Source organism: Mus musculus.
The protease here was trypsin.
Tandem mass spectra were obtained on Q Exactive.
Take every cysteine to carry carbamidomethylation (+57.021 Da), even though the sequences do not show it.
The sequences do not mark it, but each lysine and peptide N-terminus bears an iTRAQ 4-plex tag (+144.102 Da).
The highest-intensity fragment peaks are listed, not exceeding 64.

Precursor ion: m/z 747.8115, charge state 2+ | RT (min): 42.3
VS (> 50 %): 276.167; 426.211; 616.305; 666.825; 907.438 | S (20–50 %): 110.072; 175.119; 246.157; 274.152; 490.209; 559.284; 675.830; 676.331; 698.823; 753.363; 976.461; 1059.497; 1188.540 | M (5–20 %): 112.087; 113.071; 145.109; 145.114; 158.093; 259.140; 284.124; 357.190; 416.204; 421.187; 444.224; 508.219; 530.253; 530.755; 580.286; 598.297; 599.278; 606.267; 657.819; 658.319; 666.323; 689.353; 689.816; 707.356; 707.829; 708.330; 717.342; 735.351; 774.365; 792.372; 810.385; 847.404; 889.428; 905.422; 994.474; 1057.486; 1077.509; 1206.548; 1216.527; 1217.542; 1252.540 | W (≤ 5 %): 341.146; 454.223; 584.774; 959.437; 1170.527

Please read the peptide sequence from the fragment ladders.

The 2+ precursor ion, m/z 747.8115, has neutral mass 1493.608 Da.

The y ions, taken from the C-terminus, build up from water plus a proton (19.018):
y1 175.119: +156.101 = R
y2 276.167: +101.048 = T
y(n) 559.284: +283.117 = a gap that could be P + W
y(n) 616.305: +57.021 = G
y(n) 753.363: +137.058 = H
y(n) 810.385: +57.022 = G
y(n) 907.438: +97.053 = P
The gap from the last y ion to the whole peptide (MH+) is 587.18, which corresponds to an unassigned stretch

b series, N-terminal end first, starting from the mass of a proton (1.007):
b1 274.152: +273.145 = E with the terminal +144.10
b2 421.187: +147.035 = M(+15.99)

Given the precursor mass, the b ion at 421.187 and the y ion at 907.438 break bonds that are 167.00 apart: S(+79.97)

From these steps alone: EM[+15.9949]S[+79.9663]PGHG[283.117]TR.

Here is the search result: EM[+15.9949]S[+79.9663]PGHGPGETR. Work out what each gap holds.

283.117: PGE, 283.117 by calculation
Peptide mass: 1493.609 Da (calculated).

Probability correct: 0.99
Explained peaks: y9 (907.438) | y2 (276.167) | y6 (616.305) | b3-H3PO4 (490.209) | b1 (274.152) | precursor-H3PO4^2+ (698.823) | a1 (246.157) | y5 (559.284) | y1 (175.119) | y7 (753.363) | imm. H (110.072) | y10-H3PO4 (976.461) | y8 (810.385) | cleaved tag (145.109) | y6-NH3 (599.278) | y9-H2O (889.428) | y2-NH3 (259.140) | imm. R-NH3 (112.087) | y6-H2O (598.297) | b2-CH4SO (357.190) | b2 (421.187) | y4-H2O (444.224) | y7-H2O (735.351) | y1-NH3 (158.093) | PGE internal (284.124) | y8-H2O (792.372) | GPGE internal (341.146) | y9^2+ (454.223)